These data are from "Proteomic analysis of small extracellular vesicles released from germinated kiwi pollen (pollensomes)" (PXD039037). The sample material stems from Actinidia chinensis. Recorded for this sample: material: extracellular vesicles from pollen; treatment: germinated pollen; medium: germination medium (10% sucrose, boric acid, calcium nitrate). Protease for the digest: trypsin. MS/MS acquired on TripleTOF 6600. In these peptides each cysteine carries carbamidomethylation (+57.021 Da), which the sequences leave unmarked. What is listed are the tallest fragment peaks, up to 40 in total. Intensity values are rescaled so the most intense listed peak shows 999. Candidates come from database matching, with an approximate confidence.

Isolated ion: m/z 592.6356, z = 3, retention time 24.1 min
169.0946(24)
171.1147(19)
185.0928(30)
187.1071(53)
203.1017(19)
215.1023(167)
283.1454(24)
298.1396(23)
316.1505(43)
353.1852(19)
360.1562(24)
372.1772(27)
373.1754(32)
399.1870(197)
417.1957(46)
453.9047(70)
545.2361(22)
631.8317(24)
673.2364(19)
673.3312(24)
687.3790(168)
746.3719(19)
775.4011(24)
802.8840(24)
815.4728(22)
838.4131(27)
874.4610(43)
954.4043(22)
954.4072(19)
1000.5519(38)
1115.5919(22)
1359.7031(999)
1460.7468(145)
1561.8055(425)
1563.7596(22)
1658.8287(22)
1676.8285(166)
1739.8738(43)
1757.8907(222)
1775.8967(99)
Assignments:
y7: 687.38
y8: 815.47
y10: 1000.55
y11: 1115.59
y12²⁺: 631.83
y13: 1359.70
y14: 1460.75
y15: 1561.81
y16: 1676.83
b2: 215.10
b3: 316.15
b4: 417.20
y16-H2O: 1658.83
b3-H2O: 298.14
b4-H2O: 399.19
a2: 187.11
precursor: 1775.90
int GL: 171.11
int TT-H2O: 185.09
int TT: 203.10
int PFD: 360.16
int PFDGQ: 545.24
int PFDGQK: 673.33
What it could be:
#1 VDTTPFDGQKPGTSGLR, probability 99%
Calculated mass: 1774.8850 Da | Share of listed intensity explained: 80% | Precursor neutral mass: 1774.885 Da | Order taken from the database: G8-Q9, P11-R17